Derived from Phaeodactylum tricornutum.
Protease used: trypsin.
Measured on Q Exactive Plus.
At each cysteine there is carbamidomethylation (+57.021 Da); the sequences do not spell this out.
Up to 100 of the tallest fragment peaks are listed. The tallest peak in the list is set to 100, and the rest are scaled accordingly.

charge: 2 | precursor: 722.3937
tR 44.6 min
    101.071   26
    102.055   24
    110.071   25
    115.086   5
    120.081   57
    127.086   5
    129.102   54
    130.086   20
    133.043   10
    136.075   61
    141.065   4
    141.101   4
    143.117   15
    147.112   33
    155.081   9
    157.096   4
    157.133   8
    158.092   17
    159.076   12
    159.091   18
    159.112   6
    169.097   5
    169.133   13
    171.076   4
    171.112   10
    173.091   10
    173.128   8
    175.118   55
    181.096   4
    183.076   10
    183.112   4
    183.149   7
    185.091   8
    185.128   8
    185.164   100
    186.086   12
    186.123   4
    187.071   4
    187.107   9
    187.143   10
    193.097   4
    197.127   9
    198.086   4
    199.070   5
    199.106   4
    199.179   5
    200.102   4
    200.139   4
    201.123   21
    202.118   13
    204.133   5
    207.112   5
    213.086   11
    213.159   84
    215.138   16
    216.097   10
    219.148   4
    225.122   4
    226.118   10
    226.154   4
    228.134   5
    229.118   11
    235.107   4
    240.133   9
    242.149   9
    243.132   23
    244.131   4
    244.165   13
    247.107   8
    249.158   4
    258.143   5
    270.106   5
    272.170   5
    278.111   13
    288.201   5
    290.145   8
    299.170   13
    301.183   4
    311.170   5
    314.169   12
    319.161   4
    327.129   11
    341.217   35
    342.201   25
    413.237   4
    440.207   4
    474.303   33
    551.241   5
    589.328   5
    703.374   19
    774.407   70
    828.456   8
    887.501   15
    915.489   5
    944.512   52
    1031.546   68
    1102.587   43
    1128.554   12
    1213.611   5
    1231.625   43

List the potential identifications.
VLEASGIANDSVLR
Est. probability: 99%

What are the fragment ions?
immonium E at 102.055, internal AS-H2O at 141.065, internal GI-CO at 143.117, internal IA-CO at 157.133, y1-NH3 at 158.092, internal AS at 159.076, internal SV-CO at 159.112, internal SV-H2O at 169.097, internal GI at 171.112, y1 at 175.118, internal IA at 185.128, a2 at 185.164, internal AN at 186.086, internal SV at 187.107, internal ASG-H2O at 198.086, b2 at 213.159, internal LE-CO at 215.138, internal ASG at 216.097, internal LE-H2O at 225.122, internal SGI-H2O at 240.133, internal GIA at 242.149, internal LE at 243.132, internal SGI at 258.143, y2 at 288.201, internal IAN at 299.170, internal LEA at 314.169, b3 at 342.201, b4 at 413.237, y4 at 474.303, y5 at 589.328, y6 at 703.374, y7 at 774.407, y9 at 944.512, y10 at 1031.546, y11 at 1102.587, y12-H2O at 1213.611, y12 at 1231.625

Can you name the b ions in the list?
b2, b3 and b4.

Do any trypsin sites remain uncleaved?
No site was missed.